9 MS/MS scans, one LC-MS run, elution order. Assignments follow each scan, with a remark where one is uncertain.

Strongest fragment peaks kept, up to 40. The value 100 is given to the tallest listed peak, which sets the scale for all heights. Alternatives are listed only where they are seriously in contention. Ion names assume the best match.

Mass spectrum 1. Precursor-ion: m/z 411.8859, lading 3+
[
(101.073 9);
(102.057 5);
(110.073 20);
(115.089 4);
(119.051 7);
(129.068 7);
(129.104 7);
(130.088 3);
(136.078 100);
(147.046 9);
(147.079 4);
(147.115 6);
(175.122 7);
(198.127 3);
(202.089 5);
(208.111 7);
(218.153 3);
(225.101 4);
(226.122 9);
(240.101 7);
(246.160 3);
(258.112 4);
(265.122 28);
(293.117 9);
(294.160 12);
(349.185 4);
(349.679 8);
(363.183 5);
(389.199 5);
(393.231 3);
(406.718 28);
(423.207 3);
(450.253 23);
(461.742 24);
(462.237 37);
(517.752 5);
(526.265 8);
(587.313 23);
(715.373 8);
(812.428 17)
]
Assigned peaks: 110.073 = immonium H, 147.115 = y1, 225.101 = a2, 130.088 = y1-NH3, 218.153 = y2, 423.207 = b4
First choice: HDGIVEHVEAK
ID confidence: very likely
Competing matches: none in contention
Mass error: +16.9 ppm
Taxon: Brochothrix thermosphacta
Precursor neutral mass: 1232.636 Da
Order not fixed by the main ion series: H1-I4, V5-E9

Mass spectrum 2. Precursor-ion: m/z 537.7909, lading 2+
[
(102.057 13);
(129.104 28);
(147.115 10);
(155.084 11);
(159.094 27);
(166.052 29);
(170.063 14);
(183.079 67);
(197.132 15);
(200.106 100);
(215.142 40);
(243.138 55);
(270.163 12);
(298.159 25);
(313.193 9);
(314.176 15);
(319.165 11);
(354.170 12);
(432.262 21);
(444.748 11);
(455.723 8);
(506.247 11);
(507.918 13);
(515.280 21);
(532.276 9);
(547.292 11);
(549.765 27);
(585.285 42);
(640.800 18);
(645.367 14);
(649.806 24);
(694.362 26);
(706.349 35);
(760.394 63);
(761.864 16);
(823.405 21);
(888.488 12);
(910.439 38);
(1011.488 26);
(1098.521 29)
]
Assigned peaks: 760.394 = y6, 159.094 = immonium W, 298.159 = b2-NH3, 314.176 = y5-H2O++, 645.367 = y5, 102.057 = immonium E, 888.488 = y7, 444.748 = y7++, 532.276 = y4
First choice: WKDIEVER
ID confidence: near certain
Competing matches: none in contention
Mass error: +15.5 ppm
Precursor neutral mass: 1073.567 Da
Order not fixed by the main ion series: E5-R8
Looks chimeric with: AQLEASTSEFDREK [z=3] - 147.115 = y1, 200.106 = b2, 313.193 = b3, 432.262 = y3, 547.292 = y4, 694.362 = y5, 823.405 = y6, 910.439 = y7, 1011.488 = y8, 1098.521 = y9

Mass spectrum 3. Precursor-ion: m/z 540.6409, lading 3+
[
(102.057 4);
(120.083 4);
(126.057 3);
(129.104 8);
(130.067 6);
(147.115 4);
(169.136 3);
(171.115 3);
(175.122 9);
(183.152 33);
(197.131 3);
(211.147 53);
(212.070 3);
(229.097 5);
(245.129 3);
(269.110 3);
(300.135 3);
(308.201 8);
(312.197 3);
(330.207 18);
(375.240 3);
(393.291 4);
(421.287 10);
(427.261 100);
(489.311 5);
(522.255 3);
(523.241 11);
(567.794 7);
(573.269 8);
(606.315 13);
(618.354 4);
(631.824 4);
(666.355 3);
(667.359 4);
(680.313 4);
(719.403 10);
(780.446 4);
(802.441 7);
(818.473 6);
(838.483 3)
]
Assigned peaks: 606.315 = b5, 719.403 = y7, 129.104 = y1-H2O, 802.441 = b7, 818.473 = y8, 489.311 = y5, 147.115 = y1, 120.083 = immonium F, 102.057 = immonium E, 618.354 = y6
First choice: KQFMAPVVTEGTALK
ID confidence: very likely
Competing matches: none in contention
Mass error: +15.8 ppm
Taxon: Brochothrix thermosphacta
Precursor neutral mass: 1618.901 Da
Order not fixed by the main ion series: K1-A5, P6-V7, G11-L14

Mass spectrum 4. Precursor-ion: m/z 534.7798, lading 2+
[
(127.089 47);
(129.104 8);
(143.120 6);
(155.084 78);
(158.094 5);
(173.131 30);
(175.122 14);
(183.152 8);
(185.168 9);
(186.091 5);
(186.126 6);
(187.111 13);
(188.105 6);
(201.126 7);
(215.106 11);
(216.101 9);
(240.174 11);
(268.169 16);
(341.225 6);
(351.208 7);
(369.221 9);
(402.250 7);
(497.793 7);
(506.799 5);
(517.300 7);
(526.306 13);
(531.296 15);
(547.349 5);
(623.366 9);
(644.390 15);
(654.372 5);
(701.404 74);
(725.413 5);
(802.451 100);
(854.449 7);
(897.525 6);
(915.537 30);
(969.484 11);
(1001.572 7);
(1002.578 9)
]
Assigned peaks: 187.111 = a2, 969.484 = y8, 215.106 = b2, 854.449 = y7, 654.372 = y5
First choice: VDEAFNFVK
ID confidence: very likely
Competing matches: none in contention
Mass error: +15.2 ppm
Taxon: Brochothrix thermosphacta
Precursor neutral mass: 1067.545 Da
Order not fixed by the main ion series: E3-A4, F5-K9

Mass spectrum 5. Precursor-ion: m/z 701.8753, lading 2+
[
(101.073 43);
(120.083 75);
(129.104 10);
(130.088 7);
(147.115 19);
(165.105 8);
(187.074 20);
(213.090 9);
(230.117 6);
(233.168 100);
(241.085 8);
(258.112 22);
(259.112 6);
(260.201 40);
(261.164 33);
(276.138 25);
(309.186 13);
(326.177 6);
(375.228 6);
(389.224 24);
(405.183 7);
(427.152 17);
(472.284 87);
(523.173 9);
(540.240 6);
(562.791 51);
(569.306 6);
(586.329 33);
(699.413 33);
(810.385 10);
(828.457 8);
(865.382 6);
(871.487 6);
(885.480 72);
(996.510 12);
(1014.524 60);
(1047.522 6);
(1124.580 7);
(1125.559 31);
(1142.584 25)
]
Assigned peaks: 233.168 = a2, 472.284 = y4, 120.083 = immonium F, 885.480 = y8, 1014.524 = y9, 562.791 = y10-H2O++, 101.073 = immonium Q, 260.201 = y2, 261.164 = b2, 699.413 = y6, 586.329 = y5, 1125.559 = y10-NH3, 276.138 = int(FQ), 1142.584 = y10, 389.224 = b3, 258.112 = int(QE), 187.074 = int(EG), 147.115 = y1, 996.510 = y9-H2O, 129.104 = y1-H2O, 213.090 = int(PD), 828.457 = y7, 130.088 = y1-NH3, 1124.580 = y10-H2O, 405.183 = int(FQE), 569.306 = y5-NH3, 230.117 = int(QE-CO), 375.228 = y3, 326.177 = int(PDL)
First choice: LFQEGELNPDLK
ID confidence: near certain
Competing matches: none in contention
Mass error: +15.7 ppm
Taxon: Brochothrix thermosphacta
Precursor neutral mass: 1401.736 Da
Order not fixed by the main ion series: L1-F2

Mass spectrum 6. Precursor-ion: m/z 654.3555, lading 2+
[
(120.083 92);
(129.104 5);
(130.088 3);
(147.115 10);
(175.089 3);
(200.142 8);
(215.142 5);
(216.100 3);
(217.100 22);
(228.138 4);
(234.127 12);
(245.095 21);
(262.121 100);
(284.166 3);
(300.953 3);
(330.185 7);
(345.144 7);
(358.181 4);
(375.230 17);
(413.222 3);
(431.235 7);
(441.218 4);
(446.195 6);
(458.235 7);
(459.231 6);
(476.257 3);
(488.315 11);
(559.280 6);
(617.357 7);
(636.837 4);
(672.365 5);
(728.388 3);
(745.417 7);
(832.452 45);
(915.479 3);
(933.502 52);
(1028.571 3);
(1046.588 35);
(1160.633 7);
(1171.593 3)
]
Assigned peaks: 262.121 = b2, 120.083 = immonium F, 933.502 = y8, 832.452 = y7, 1046.588 = y9, 245.095 = b2-NH3, 375.230 = y3, 234.127 = a2, 488.315 = y4, 147.115 = y1, 200.142 = int(NL-CO), 617.357 = y5, 345.144 = int(SQE), 745.417 = y6, 1160.633 = y10, 446.195 = int(TSQE), 459.231 = b4-NH3, 215.142 = int(LT), 129.104 = y1-H2O, 228.138 = int(NL), 358.181 = b3-NH3, 728.388 = y6-NH3, 476.257 = b4, 130.088 = y1-NH3, 1028.571 = y9-H2O, 216.100 = int(SQ)
First choice: FNLTSQEILDK
ID confidence: near certain
Competing matches: none in contention
Mass error: +15.0 ppm
Taxon: Brochothrix thermosphacta
Precursor neutral mass: 1306.696 Da
Order not fixed by the main ion series: L9-D10

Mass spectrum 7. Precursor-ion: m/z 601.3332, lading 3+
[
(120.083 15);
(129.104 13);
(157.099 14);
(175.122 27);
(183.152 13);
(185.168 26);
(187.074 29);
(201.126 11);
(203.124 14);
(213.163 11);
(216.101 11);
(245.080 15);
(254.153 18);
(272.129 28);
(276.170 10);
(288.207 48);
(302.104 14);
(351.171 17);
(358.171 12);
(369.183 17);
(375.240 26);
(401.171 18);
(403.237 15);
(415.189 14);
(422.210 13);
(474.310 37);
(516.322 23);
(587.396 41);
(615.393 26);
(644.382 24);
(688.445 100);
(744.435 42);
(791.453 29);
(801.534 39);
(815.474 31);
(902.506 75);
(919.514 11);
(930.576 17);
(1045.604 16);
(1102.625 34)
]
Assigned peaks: 288.207 = y2, 175.122 = y1, 375.240 = y3, 183.152 = a2
First choice: IPILMYHSISTGNSLR
ID confidence: toss-up
Competing matches: none in contention
Precursor neutral mass: 1800.978 Da

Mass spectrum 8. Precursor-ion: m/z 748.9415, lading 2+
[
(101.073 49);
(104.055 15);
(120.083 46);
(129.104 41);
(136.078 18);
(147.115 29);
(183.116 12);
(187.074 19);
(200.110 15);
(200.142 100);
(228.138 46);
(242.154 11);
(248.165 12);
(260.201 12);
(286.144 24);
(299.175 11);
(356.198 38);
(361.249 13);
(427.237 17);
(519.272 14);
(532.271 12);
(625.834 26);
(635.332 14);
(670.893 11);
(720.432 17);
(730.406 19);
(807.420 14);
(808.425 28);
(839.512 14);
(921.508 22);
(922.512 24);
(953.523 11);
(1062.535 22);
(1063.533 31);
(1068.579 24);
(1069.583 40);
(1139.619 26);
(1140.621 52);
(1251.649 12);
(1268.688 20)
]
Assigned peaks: 129.104 = a2, 147.115 = y1, 720.432 = y13++, 104.055 = immonium M, 839.512 = y7, 260.201 = y2, 670.893 = y12++
First choice: GVMSGLIHSELLLK
ID confidence: very likely
Competing matches: none in contention
Mass error: +16.8 ppm
Taxon: Brochothrix thermosphacta
Precursor neutral mass: 1495.868 Da
Order not fixed by the main ion series: M3-I7, H8-L12

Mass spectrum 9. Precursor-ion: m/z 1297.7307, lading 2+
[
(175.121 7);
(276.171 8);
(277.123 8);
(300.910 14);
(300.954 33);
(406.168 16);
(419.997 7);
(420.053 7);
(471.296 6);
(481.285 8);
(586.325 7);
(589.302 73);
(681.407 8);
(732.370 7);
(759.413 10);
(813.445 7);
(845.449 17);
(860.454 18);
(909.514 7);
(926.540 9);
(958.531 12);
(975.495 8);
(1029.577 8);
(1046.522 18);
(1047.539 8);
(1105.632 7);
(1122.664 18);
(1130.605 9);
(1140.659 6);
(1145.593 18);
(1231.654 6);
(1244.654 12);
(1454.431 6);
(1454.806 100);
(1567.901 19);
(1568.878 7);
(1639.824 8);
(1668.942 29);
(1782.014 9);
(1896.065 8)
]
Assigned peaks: 1454.806 = y14, 589.302 = y5, 1668.942 = y16, 1567.901 = y15, 1122.664 = b11-H2O, 1145.593 = y11, 1046.522 = y10, 860.454 = y8, 1244.654 = y12, 759.413 = y7, 926.540 = b9, 1782.014 = y17, 975.495 = y9, 1896.065 = y18, 481.285 = b5-H2O, 276.171 = y2, 681.407 = b7-H2O, 586.325 = b6, 175.121 = y1, 813.445 = b8, 909.514 = b9-NH3, 1140.659 = b11
First choice: GLQSLSLNLTLPIVVADTGIPSETR
ID confidence: very likely
Competing matches: none in contention
Mass error: +5.5 ppm
Precursor neutral mass: 2593.447 Da
Order not fixed by the main ion series: G1-S6, P12-I13, G19-I20, P21-E23

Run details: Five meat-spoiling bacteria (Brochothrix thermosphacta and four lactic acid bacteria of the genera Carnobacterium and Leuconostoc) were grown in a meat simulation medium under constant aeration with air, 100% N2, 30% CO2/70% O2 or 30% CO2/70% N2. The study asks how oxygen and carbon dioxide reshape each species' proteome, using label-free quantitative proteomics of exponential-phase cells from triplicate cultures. Cleavage enzyme: trypsin. Fragmentation: HCD; instrument: Q Exactive HF-X.